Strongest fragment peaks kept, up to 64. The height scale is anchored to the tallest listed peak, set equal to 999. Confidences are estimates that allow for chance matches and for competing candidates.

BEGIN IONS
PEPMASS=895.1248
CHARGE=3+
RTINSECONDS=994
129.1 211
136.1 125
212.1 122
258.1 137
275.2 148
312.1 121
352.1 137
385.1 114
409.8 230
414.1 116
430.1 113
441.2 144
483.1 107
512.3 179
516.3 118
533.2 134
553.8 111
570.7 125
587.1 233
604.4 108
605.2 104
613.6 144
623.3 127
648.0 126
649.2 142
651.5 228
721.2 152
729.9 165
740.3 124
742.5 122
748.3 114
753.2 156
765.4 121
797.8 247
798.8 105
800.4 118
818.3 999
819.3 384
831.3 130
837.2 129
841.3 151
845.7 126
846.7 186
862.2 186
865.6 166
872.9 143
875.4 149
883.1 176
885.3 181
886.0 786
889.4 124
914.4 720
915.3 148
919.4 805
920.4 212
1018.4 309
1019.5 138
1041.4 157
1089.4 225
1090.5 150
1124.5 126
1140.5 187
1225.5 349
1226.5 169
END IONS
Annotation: 533.2 is y5, 721.2 is y7, 818.3 is y8, 409.8 is y8(2+), 919.4 is y9, 1018.4 is y10, 1089.4 is y11, 729.9 is y15(2+), 837.2 is y17(2+), 885.3 is y18(2+), 430.1 is b4, 914.4 is b9, 1225.5 is b12, 797.8 is b16(2+), 883.1 is b18(2+), 1124.5 is b11 or b23(2+), 819.3 is y8+i, 915.3 is b9+i, 920.4 is y9+i, 1019.5 is y10+i, 1090.5 is y11+i, 1226.5 is b12+i
Candidates:
- ATTRPSQTAPLTPNSAAVTPSTPSSSR - 90%
PTMs: none
Molecular formula: C111H187N35O42
Theoretical neutral mass: 2682.3573 Da
Mass error: -1.8 ppm
Bonds covered: 10 of 26
Protein match: Cathelicidin-like antimicrobial protein, isoform A (Camp, Q8MRA9)
Species: Drosophila melanogaster
Measured neutral mass: 2682.353 Da
Order taken from the database: A1-R4, P5-A9, L11-T12, P13-A16, S21-T22, P23-R27

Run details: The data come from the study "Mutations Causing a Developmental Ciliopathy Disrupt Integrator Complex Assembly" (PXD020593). The study's record names Drosophila melanogaster and Homo sapiens. Recorded for this sample: strain: S2. Digestion enzyme: trypsin. Instrument used: Orbitrap Fusion. Low-resolution MS/MS; allow 0.5 m/z on fragment masses.